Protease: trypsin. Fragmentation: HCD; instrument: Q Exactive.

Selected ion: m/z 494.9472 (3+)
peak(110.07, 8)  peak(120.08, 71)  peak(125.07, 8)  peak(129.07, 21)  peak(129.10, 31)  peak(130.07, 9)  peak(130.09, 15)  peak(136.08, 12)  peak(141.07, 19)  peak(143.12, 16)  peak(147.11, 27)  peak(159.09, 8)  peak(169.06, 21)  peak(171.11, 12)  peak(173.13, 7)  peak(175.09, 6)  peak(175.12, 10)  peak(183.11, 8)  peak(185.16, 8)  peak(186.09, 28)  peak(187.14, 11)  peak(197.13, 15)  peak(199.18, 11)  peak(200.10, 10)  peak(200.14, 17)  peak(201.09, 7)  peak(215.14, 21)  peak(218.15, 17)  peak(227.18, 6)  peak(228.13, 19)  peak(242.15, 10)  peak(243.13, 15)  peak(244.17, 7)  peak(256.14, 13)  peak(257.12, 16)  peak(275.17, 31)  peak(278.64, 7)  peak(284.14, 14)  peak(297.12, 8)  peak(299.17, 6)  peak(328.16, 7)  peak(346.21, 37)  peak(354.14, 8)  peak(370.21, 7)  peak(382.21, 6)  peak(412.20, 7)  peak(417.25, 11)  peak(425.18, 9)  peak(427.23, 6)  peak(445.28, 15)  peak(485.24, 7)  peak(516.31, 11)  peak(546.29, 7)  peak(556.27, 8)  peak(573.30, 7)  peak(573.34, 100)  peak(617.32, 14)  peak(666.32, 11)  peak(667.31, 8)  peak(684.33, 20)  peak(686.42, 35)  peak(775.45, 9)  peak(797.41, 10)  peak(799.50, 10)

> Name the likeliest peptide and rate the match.
* LEGQGAQILGAVAGAK, probability 99%

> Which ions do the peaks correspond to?
int. GA = 129.07; y1-18 = 129.10; y1-17 = 130.09; int. LG-28 = 143.12; y1 = 147.11; int. LG = 171.11; int. GQ = 186.09; int. IL-28 = 199.18; int. AQ = 200.10; y2-18 = 200.14; a2 = 215.14; y2 = 218.15; int. IL = 227.18; int. GAV = 228.13; int. QI = 242.15; b2 = 243.13; int. QGA = 257.12; y3 = 275.17; int. GAVA = 299.17; y4 = 346.21; int. GAQI = 370.21; y5 = 445.28; b5 = 485.24; y6 = 516.31; b6 = 556.27; y7 = 573.34; b7-18 = 666.32; b7-17 = 667.31; b7 = 684.33; y8 = 686.42; b8 = 797.41; y9 = 799.50

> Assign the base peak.
The annotation at m/z 573.34 is y7, which stands for the last 7 residues (GAVAGAK), charge 1+.